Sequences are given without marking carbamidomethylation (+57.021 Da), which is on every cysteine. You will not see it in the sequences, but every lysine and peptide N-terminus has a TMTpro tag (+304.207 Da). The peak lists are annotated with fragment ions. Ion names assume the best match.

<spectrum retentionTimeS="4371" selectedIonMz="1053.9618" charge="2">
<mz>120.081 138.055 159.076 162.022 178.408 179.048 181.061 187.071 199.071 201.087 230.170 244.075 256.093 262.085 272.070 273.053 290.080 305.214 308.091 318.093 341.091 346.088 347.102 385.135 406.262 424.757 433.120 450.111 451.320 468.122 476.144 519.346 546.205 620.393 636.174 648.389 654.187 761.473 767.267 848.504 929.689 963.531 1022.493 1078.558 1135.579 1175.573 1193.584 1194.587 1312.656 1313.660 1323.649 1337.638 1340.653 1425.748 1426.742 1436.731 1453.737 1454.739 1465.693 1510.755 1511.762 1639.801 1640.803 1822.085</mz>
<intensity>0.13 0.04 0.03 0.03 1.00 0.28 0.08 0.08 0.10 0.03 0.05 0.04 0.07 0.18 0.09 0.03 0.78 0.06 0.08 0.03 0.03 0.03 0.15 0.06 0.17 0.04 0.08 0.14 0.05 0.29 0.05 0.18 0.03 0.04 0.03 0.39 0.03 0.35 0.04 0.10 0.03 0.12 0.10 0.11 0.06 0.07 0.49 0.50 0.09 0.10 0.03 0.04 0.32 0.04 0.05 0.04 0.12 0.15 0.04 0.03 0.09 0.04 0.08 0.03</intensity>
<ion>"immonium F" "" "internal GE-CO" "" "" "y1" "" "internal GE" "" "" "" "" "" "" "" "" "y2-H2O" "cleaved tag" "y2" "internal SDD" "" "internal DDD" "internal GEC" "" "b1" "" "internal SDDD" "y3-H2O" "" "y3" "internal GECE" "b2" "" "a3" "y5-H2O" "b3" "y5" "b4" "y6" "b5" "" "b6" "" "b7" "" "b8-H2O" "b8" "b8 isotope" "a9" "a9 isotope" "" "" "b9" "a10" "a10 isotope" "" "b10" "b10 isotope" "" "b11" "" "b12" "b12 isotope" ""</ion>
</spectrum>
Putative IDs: {"TIELSDDDFLGECEC": "99%"}
Theoretical neutral mass: 2105.9094 Da
Explained intensity: 71%
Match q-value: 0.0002
Protein: Copine-3 (CPNE3, O75131)
Species: Homo sapiens
Termini: one end was not made by the enzyme

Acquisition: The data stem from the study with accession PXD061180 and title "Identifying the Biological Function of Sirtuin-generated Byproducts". Origin (species): Homo sapiens. Sample details: strain: HCT116; material: cell lysate; extract: soluble fraction after 48-58 °C heat gradient; multiplexed treatments: water control, O-acetyl-ADP-ribose, ADP-ribose, nicotinamide, NAD, AMP (1 mM each). Digestion was done with trypsin. The fragmentation method was HCD, and the measurements were made on Orbitrap Fusion Lumos.